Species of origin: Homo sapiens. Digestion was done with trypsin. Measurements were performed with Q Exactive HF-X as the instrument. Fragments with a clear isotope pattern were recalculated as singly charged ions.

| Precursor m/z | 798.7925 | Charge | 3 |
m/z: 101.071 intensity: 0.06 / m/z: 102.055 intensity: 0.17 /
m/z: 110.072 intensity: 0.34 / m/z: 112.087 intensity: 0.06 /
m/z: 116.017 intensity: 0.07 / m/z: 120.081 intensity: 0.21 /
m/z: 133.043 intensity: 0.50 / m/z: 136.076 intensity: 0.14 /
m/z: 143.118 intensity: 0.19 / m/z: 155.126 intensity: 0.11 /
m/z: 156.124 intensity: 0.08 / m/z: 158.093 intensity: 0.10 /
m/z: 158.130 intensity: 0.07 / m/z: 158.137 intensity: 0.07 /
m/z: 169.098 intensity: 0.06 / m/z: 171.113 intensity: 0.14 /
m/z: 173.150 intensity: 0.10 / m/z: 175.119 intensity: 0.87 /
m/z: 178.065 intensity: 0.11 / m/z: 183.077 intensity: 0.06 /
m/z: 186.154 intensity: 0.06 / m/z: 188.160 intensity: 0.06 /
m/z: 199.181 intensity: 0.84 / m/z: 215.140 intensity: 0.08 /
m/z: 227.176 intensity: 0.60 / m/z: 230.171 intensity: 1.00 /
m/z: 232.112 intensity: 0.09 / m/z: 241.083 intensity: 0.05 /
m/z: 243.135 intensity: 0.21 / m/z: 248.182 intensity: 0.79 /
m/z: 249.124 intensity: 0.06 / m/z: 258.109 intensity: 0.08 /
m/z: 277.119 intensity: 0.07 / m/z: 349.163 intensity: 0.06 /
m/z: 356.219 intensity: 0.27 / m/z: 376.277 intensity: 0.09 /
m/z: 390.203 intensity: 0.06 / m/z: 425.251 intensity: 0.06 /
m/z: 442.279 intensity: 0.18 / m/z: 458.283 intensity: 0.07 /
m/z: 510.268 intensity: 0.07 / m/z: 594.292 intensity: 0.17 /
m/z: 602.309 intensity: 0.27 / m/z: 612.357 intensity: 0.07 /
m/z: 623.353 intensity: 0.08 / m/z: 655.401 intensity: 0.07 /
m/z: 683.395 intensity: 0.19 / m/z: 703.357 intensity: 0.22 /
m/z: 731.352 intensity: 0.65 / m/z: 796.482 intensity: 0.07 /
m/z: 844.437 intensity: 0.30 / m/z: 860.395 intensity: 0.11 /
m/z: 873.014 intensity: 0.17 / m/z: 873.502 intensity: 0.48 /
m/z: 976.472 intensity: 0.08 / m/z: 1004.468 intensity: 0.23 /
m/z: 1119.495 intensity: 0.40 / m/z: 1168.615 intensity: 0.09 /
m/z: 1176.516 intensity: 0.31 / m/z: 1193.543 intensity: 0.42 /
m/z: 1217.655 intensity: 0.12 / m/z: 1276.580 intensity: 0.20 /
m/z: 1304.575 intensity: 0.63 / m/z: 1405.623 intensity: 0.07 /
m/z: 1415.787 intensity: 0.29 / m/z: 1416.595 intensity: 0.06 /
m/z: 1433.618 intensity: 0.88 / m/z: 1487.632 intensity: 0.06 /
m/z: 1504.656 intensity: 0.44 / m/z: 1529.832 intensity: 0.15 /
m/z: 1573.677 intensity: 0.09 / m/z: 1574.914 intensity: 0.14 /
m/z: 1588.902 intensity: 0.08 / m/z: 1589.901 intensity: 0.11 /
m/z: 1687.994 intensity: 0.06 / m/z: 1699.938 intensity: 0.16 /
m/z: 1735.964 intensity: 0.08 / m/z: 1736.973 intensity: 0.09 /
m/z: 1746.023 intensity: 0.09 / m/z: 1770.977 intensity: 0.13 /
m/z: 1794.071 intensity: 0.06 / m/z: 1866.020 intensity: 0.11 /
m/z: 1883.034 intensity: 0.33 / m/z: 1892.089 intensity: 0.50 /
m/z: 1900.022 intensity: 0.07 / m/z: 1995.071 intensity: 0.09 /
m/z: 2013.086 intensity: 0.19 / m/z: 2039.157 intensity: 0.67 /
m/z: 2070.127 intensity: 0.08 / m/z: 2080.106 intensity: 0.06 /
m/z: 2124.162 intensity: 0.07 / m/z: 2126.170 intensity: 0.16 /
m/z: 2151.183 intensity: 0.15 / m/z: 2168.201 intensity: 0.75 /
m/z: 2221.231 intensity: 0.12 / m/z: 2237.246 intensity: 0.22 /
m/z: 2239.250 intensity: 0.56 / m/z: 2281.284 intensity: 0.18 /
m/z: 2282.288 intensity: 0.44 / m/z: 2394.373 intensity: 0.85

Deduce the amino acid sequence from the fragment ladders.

The precursor sits at m/z 798.7925 with charge 3+, so the neutral mass is 2393.356 Da.

Series: y; read from: C-terminus; start: water plus a proton (19.018):
y1 175.119: +156.101 = R
y ion 442.279: +267.160 = a stretch of undetermined residues
y ion 602.309: +160.030 = C(+57.02)
y ion 731.352: +129.043 = E
y ion 860.395: +129.043 = E
y ion 1217.655: +357.260 = K(+229.16)
y ion 1574.914: +357.259 = K(+229.16)
y ion 1687.994: +113.080 = L/I
y ion 1892.089: +204.095 = a gap that fits F + G (order open)
y ion 2039.157: +147.068 = F
y ion 2168.201: +129.044 = E
y ion 2281.284: +113.083 = L/I
Final y -> MH+: 113.08 = L/I

b ions, from the N-terminus, starting at a proton (1.007):
b2 227.176: +226.169 = a mass that would fit L/I + L/I
b3 356.219: +129.043 = E

These singly charged ions give only part of the sequence: LLEF[gap 204.095]LK[+229.1629]K[+229.1629]EEC[+57.0215][gap 267.160]R. Each L may be isoleucine.

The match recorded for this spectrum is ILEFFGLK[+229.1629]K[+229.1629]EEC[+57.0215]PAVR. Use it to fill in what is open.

FG weighs 204.090, for the gap of 204.095.
PAV weighs 267.158, for the gap of 267.160.
The whole peptide comes to 2393.355 Da, against 2393.356 measured.

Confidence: 99%
Marked peaks:
102.055 Imm-E
112.087 Imm-R-17
120.081 Imm-F
133.043 Imm-C(cam)
158.093 y1-17
175.119 y1
199.181 a2
227.176 b2
230.171 cleaved tag
356.219 b3
390.203 internal-LEF
425.251 y4-17
442.279 y4
602.309 y5
731.352 y6
860.395 y7
873.014 y11^2
1217.655 y8
1574.914 y9
1687.994 y10
1892.089 y12
2039.157 y13
2151.183 y14-17
2168.201 y14
2281.284 y15
2282.288 y15 13C
2394.373 p